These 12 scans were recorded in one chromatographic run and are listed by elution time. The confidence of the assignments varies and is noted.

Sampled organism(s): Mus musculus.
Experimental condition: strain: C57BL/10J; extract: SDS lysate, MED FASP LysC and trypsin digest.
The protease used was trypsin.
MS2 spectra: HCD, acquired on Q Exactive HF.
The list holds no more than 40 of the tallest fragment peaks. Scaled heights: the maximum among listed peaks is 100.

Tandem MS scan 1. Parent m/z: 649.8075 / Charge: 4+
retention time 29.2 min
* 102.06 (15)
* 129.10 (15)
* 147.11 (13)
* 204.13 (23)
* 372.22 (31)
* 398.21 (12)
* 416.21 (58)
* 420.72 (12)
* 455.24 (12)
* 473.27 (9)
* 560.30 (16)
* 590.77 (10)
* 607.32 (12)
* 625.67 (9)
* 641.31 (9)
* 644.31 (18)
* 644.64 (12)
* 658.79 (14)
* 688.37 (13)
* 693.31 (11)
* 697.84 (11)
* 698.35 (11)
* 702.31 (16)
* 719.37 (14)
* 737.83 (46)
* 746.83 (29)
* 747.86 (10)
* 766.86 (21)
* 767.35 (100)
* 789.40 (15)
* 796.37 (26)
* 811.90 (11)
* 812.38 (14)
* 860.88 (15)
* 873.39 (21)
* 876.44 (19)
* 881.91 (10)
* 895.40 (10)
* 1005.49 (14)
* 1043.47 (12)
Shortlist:
1) RAQQRAES[Phospho]PETSAVESTQSTPQK [probable]
Modified residues: phosphorylation on S8
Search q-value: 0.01
Protein match: Sister chromatid cohesion protein PDS5 homolog B (Pds5b, Q4VA53)
Order not fixed by the main ion series: R1-E7, S8-A13, P21-Q22
Annotation:
y1 147.11
y3 372.22
y4 473.27
y5 560.30
y6 688.37
y7 789.40
y8 876.44
y9 1005.49
b7^2 420.72
b13^2 746.83
b14^2 796.37
b15^2 860.88
y1-H2O 129.10
b8-H3PO4^2 455.24
b11-H2O^2 658.79
b12-H2O^2 702.31
b13-H3PO4^2 697.84
b13-H2O^2 737.83
b15-H3PO4^2 811.90
b16-H2O^2 895.40
imm(E) 102.06
b13-H3PO4^2 M+1 698.35

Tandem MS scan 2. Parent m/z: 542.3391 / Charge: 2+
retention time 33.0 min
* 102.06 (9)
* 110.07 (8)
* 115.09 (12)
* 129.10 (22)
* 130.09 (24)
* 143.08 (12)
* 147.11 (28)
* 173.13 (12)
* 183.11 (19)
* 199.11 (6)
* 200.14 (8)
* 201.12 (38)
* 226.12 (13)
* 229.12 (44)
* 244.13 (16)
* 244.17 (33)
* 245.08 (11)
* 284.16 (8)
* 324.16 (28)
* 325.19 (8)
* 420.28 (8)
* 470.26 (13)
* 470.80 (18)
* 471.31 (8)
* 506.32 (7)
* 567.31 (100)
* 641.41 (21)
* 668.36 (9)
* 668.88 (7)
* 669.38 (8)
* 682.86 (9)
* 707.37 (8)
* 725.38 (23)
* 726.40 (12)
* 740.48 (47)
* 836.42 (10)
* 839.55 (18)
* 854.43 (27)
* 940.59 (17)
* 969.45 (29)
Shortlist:
1) AATVVARGPLK picked at isotope +1 [secure]
Modified residues: none
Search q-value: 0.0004
Order not fixed by the main ion series: A6-L10
Annotation:
y1 147.11
y6 641.41
y7 740.48
y8 839.55
y8^2 420.28
y9 940.59
y9^2 470.80
y10^2 506.32
b2 143.08
b3 244.13
y1-H2O 129.10
y1-NH3 130.09
b3-H2O 226.12
a2 115.09

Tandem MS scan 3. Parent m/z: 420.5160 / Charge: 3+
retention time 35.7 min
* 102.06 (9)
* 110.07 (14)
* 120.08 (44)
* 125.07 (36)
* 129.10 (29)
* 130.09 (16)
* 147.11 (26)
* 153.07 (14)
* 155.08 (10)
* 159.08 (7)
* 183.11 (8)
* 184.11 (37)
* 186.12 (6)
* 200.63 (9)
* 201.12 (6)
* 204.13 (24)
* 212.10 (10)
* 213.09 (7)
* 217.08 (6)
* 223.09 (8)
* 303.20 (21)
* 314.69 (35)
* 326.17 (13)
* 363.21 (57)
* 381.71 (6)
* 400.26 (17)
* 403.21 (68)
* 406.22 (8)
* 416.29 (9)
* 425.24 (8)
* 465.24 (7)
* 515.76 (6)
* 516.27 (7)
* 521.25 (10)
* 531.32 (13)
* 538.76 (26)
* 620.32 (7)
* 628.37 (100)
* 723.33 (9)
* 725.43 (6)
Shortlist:
1) FCANTCVDCRK [probable]
Modified residues: none
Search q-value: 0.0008
Protein match: Four and a half LIM domains protein 1 (Fhl1, P97447)
Order not fixed by the main ion series: F1-T5, C9-R10
Annotation:
y1 147.11
y3 406.22
y4 521.25
y5 620.32
y6 723.33
y1-H2O 129.10
y1-NH3 130.09
a2 223.09
imm(F) 120.08

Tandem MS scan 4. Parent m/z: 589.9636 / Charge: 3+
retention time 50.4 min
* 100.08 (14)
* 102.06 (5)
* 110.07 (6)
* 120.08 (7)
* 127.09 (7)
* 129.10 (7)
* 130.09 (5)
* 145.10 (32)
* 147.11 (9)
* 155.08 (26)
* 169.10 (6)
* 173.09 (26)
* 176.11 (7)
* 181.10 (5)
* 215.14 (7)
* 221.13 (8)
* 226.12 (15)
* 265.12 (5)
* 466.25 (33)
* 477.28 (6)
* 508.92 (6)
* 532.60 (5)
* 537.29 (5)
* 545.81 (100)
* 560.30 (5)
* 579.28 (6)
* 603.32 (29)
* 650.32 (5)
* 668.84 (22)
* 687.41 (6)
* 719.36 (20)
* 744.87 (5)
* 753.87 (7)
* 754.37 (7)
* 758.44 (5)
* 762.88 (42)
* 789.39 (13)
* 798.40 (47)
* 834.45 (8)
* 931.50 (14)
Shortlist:
1) ATASTMDHARHGFLPR [probable]
Modified residues: none
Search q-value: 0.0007
Protein match: Myelin basic protein (Mbp, P04370)
Cleavage: one end was not made by the enzyme
Order not fixed by the main ion series: A1-T2, A9-R16
Annotation:
y8^2 477.28
y9^2 545.81
y10^2 603.32
y11^2 668.84
y12^2 719.36
y13^2 762.88
y13^3 508.92
y14^2 798.40
y14^3 532.60
b2 173.09
y9-NH3^2 537.29
y13-H2O^2 753.87
y14-H2O^2 789.39
b2-H2O 155.08
b3-H2O 226.12
a2 145.10
imm(H) 110.07
imm(F) 120.08
y13-H2O^2 M+1 754.37

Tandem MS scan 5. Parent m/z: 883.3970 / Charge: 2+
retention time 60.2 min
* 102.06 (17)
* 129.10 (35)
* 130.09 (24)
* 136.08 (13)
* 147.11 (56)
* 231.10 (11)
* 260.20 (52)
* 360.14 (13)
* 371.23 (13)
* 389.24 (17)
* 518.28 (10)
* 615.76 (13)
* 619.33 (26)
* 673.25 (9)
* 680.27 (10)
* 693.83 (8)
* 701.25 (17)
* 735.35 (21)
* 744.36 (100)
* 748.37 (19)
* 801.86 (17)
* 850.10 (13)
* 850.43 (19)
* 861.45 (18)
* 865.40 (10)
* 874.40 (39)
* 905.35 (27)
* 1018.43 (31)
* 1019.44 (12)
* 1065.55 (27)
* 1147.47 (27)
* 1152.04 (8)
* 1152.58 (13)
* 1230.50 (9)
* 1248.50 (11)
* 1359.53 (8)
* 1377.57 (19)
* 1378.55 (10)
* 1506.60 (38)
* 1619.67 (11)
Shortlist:
1) YDTD[Dehydrated]HSGFIETEELK [probable]
2) YDT[Dehydrated]DHSGFIETEELK [outside chance]
The doubt is over which residue is modified.
Modified residues: dehydration on D4
Protein match: Calbindin (Calb1, P12658)
Order not fixed by the main ion series: D4-H5, G7-F8
Annotation, taking the likeliest candidate:
y1 147.11
y2 260.20
y3 389.24
y4 518.28
y5 619.33
y6 748.37
y7 861.45
y9 1065.55
y10 1152.58
y12^2 693.83
y13^2 744.36
y14^2 801.86
b6 701.25
b8 905.35
b9 1018.43
b10 1147.47
b11 1248.50
b12 1377.57
b13 1506.60
b14 1619.67
y1-H2O 129.10
y1-NH3 130.09
y3-H2O 371.23
y13-H2O^2 735.35
b11-H2O 1230.50
b11-H2O^2 615.76
b12-H2O 1359.53
b12-H2O^2 680.27
a6 673.25
precursor-H2O^2 874.40
int ET 231.10
int ETE 360.14
imm(E) 102.06
imm(Y) 136.08

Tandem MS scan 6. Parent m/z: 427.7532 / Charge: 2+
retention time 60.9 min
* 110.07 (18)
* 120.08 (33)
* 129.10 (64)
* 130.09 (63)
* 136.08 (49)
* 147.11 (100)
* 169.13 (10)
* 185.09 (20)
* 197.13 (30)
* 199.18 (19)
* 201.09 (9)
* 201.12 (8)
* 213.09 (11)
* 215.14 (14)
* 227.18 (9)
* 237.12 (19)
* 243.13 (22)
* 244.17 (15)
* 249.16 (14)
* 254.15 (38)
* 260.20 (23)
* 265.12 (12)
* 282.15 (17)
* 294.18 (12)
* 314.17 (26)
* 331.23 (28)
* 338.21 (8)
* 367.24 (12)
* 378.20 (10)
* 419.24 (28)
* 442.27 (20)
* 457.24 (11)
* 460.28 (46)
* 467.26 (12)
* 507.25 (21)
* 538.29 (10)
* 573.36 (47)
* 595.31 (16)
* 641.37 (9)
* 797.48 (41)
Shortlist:
1) GE[Dehydrated]LLEAIK [probable]
Modified residues: dehydration on E2
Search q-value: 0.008
Protein match: Superoxide dismutase [Mn], mitochondrial (Sod2, P09671)
Order not fixed by the main ion series: E2-L3
Annotation:
y1 147.11
y2 260.20
y3 331.23
y4 460.28
y5 573.36
y7 797.48
b3 282.15
b6 595.31
y1-H2O 129.10
y1-NH3 130.09
y4-H2O 442.27
a3 254.15
precursor-NH3^2 419.24
int LL-CO 199.18
int EA 201.09
int LE-CO 215.14
int LL 227.18
int LE 243.13
int LEA 314.17
int E[Dehydrated]LL 338.21

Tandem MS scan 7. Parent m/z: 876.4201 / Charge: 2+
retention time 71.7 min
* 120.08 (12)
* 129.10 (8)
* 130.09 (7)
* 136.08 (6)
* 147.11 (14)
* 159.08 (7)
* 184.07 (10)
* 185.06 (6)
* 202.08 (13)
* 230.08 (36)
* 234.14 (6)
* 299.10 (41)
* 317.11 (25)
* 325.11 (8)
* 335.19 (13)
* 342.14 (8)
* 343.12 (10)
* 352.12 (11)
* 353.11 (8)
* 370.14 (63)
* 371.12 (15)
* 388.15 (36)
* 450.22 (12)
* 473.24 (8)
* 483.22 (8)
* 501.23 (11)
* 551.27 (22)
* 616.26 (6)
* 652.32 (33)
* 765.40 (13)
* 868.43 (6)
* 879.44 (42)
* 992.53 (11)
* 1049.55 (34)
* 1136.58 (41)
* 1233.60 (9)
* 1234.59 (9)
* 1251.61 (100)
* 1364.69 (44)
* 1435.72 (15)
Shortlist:
1) N[Deamidated]NSAIDSGINLTTDTSK [uncertain]
2) NN[Deamidated]SAIDSGINLTTDTSK [uncertain]
The doubt is over which residue is modified.
Protein match: Plasma membrane calcium-transporting ATPase 2 (Atp2b2, Q9R0K7)
Annotation, taking the likeliest candidate:
y1 147.11
y2 234.14
y3 335.19
y4 450.22
y5 551.27
y6 652.32
y7 765.40
y8 879.44
y9 992.53
y10 1049.55
y11 1136.58
y12 1251.61
y13 1364.69
y14 1435.72
b2 230.08
b3 317.11
b4 388.15
b5 501.23
b6 616.26
y1-H2O 129.10
y1-NH3 130.09
y12-H2O 1233.60
y12-NH3 1234.59
b3-H2O 299.10
b4-H2O 370.14
b4-NH3 371.12
b5-H2O 483.22
a2 202.08
a5 473.24
int SA 159.08

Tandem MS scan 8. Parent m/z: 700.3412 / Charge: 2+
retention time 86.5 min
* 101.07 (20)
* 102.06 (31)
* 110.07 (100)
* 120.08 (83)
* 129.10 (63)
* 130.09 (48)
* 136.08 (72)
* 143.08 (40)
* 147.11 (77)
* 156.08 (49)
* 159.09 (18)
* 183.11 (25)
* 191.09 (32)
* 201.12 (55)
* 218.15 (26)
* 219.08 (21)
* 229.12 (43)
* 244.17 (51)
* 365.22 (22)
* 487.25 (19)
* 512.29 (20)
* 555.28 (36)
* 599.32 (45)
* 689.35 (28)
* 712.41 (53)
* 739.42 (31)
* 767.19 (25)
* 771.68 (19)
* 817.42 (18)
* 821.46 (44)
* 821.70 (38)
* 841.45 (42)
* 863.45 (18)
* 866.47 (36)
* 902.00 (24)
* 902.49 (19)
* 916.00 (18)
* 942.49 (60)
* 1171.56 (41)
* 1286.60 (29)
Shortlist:
1) LDN[Deamidated]NTELSFFAK [uncertain]
2) LDNN[Deamidated]TELSFFAK [uncertain]
The doubt is over which residue is modified.
Protein match: Isocitrate dehydrogenase [NADP] cytoplasmic (Idh1, O88844)
Annotation, taking the likeliest candidate:
y1 147.11
y2 218.15
y3 365.22
y4 512.29
y5 599.32
y6 712.41
y7 841.45
y8 942.49
y10 1171.56
y11 1286.60
b2 229.12
y1-H2O 129.10
y1-NH3 130.09
a2 201.12
imm(E) 102.06
imm(F) 120.08

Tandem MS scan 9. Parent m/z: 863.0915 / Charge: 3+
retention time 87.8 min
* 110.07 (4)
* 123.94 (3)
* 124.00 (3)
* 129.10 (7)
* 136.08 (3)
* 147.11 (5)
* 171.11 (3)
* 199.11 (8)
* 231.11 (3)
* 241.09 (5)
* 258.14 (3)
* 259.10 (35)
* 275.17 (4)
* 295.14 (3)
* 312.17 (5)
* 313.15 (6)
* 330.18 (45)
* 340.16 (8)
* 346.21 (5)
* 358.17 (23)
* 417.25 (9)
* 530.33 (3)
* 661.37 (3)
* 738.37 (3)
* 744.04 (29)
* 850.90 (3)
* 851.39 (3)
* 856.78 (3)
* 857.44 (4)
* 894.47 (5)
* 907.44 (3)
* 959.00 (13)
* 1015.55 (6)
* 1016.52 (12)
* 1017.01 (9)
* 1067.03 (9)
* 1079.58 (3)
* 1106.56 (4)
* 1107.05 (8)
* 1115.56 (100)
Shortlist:
1) SGGGVPTDEEQATGLEREIMIAAQK [secure]
Modified residues: none
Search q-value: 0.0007
Cleavage: one end was not made by the enzyme
Order not fixed by the main ion series: S1-G4, E10-I19
Annotation:
y1 147.11
y2 275.17
y3 346.21
y4 417.25
y5 530.33
y6 661.37
y16^2 894.47
y17^2 959.00
y18^2 1016.52
y19^2 1067.03
y20^2 1115.56
b4 259.10
b5 358.17
y1-H2O 129.10
y2-NH3 258.14
y20-H2O^2 1106.56
y20-NH3^2 1107.05
b4-H2O 241.09
b5-H2O 340.16
a4 231.11
a5 330.18
int GL 171.11
int PT 199.11

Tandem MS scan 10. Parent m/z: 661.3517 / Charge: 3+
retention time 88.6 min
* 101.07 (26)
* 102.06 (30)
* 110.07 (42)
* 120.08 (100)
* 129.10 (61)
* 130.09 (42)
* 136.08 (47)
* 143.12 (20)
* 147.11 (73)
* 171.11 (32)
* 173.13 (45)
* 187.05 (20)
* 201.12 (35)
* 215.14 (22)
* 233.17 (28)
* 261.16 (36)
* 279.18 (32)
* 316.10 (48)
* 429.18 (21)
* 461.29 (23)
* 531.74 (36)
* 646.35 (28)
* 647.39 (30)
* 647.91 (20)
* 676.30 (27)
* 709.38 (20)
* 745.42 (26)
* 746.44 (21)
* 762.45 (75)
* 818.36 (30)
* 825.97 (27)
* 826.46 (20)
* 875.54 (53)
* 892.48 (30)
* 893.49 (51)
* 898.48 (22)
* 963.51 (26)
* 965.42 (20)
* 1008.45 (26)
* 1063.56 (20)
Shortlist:
1) PTNAYEFGQVLSTISARK [probable]
Modified residues: none
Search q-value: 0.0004
Protein match: Sperm-associated antigen 1 (Spag1, Q80ZX8)
Order not fixed by the main ion series: P1-T2, N3-E6, F7-Q9, S12-I14, S15-R17
Annotation:
y1 147.11
y4 461.29
y7 762.45
y8 875.54
y16^2 892.48
b6 676.30
b9 1008.45
y1-H2O 129.10
y1-NH3 130.09
y7-NH3 745.42
a2 171.11
int LS-CO 173.13
int LS 201.12
int TI 215.14
imm(Q) 101.07
imm(E) 102.06
imm(F) 120.08
imm(Y) 136.08

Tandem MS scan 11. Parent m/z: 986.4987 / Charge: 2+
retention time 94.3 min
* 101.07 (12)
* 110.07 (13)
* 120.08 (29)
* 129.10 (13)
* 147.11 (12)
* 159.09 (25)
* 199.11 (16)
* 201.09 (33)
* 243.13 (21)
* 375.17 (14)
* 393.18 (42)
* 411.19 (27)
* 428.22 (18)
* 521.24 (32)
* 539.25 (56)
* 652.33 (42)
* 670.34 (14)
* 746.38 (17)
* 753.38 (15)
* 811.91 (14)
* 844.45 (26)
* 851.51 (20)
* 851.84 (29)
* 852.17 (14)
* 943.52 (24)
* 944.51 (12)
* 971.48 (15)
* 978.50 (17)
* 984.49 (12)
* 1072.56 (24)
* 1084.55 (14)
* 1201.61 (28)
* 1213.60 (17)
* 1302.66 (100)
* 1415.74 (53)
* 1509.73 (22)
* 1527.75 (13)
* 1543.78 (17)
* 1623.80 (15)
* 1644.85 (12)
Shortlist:
1) EPTTQITEEVRDQLLEA [secure]
Modified residues: none
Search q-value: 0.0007
Protein match: Inositol 1,4,5-trisphosphate-gated calcium channel ITPR1 (Itpr1, P11881)
Cleavage: one end was not made by the enzyme
Order not fixed by the main ion series: E1-T3, R11-Q13, L14-A17
Annotation:
y7 844.45
y8 943.52
y9 1072.56
y10 1201.61
y11 1302.66
y12 1415.74
y13 1543.78
y14 1644.85
b6 670.34
b13 1527.75
y2-H2O 201.09
b4-H2O 411.19
b5-H2O 539.25
b6-H2O 652.33
b7-H2O 753.38
b13-H2O 1509.73
b14-NH3 1623.80
b14-H2O^2 811.91
a2 199.11
int LE 243.13
int PTTQ 428.22
imm(Q) 101.07

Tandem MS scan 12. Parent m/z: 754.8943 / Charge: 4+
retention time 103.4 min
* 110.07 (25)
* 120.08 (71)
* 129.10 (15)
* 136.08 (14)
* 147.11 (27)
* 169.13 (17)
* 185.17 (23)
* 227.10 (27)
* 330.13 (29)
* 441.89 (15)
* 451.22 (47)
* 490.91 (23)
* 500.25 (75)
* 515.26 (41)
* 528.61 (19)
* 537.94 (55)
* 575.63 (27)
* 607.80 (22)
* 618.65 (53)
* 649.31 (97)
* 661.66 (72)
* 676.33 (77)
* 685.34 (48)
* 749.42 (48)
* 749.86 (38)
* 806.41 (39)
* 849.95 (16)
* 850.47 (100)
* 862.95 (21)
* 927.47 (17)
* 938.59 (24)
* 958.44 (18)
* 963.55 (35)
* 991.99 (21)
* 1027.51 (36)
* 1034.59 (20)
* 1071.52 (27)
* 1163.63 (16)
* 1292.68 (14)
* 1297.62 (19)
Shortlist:
1) PREVREFNGQHFILEEAITGDFALVK picked at isotope +1 [probable]
Modified residues: none
Order not fixed by the main ion series: P1-L14, G20-V25
Annotation:
y1 147.11
y7 749.42
y8 850.47
y9 963.55
y10 1034.59
y11 1163.63
y12 1292.68
y1-H2O 129.10
int EEA 330.13
imm(H) 110.07
imm(F) 120.08